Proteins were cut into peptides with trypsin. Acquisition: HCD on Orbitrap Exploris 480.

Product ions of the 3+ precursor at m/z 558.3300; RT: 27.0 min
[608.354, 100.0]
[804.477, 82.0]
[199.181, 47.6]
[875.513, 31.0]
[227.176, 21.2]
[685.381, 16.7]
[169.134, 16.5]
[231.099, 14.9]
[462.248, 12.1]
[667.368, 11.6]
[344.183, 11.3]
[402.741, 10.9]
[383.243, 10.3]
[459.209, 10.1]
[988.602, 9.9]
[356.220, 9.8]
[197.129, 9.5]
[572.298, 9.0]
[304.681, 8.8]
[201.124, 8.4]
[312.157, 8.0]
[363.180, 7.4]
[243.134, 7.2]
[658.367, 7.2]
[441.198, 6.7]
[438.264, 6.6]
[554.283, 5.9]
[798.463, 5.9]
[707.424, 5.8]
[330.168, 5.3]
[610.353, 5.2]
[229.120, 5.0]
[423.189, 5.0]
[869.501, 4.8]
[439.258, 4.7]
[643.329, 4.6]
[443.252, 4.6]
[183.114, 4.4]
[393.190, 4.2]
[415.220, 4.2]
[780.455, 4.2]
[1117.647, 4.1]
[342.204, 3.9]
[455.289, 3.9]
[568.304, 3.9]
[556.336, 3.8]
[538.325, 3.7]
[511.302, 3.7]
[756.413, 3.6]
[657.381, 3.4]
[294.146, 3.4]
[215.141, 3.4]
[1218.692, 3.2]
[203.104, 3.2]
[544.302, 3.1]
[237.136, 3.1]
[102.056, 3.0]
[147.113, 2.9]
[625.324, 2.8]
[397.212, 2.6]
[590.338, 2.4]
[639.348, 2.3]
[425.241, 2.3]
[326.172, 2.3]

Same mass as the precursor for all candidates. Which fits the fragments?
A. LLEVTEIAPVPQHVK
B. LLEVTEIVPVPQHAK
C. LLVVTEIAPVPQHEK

Answer: A

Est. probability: 99%
Identified fragments: 102.06 imm E, 147.11 y1, 169.13 internal-PV-CO, 183.11 internal-VT-H2O, 197.13 internal-PV, 199.18 a2, 201.12 internal-VT, 203.10 internal-TE-CO, 215.14 internal-LE-CO, 227.18 b2, 229.12 internal-EV, 231.10 internal-TE, 237.14 internal-HV, 243.13 internal-LE, 304.68 y5(2+), 312.16 internal-EVT-H2O, 326.17 internal-TEI-H2O, 330.17 internal-EVT, 342.20 internal-LEV, 344.18 internal-TEI, 356.22 b3, 363.18 internal-PQH, 383.24 y3, 402.74 y7(2+), 415.22 internal-TEIA, 438.26 y8(2+), 443.25 internal-LEVT, 455.29 b4, 459.21 internal-EVTE, 462.25 internal-VPQH, 511.30 y4, 538.33 b5-H2O, 556.34 b5, 608.35 y5, 657.38 a6, 658.37 internal-PVPQHV, 667.37 b6-H2O, 685.38 b6, 707.42 y6, 780.46 y14(2+), 798.46 b7, 804.48 y7, 869.50 b8, 875.51 y8, 988.60 y9, 1117.65 y10, 1218.69 y11